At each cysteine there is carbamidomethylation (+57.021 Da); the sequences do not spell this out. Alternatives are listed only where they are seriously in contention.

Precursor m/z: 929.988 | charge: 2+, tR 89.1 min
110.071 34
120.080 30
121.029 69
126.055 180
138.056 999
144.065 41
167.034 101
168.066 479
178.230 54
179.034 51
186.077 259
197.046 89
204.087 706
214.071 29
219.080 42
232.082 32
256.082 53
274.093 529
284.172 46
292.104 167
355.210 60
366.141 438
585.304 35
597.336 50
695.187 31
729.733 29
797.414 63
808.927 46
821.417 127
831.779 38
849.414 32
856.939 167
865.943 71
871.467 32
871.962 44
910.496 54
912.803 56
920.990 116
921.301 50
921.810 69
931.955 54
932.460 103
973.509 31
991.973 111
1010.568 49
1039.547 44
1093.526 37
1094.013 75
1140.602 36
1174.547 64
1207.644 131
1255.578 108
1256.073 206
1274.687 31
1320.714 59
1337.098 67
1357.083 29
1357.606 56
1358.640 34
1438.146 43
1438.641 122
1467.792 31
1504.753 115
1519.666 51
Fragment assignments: 110.071 imm. H, 355.210 y3, 585.304 y5, 808.927 y14++, 821.417 b14++, 849.414 y7, 856.939 b15++, 920.990 p-H2O++, 1010.568 b9, 1274.687 b11, 1504.753 b13
Proposed peptide: LENVIRDAVTYTEHAK
Match confidence: 30%
Could also be: LENVLRDAVTYTEHAK (30%)
Precursor neutral mass: 1857.961 Da

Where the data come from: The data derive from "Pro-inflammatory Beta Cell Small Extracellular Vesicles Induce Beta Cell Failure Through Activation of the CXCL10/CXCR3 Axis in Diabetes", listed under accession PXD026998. The analysed material came from Mus musculus. The study examines how small extracellular vesicles released by pancreatic beta cells exposed to pro-inflammatory cytokines affect beta-cell function and islet inflammation. Proteomics compared small EVs from cytokine-treated and untreated MIN6 mouse beta cells. Sample details: strain: MIN6; material: small extracellular vesicles from beta cells; treatment: pro-inflammatory cytokines. Digestion: trypsin. Instrument and fragmentation method: Orbitrap Fusion Lumos, HCD.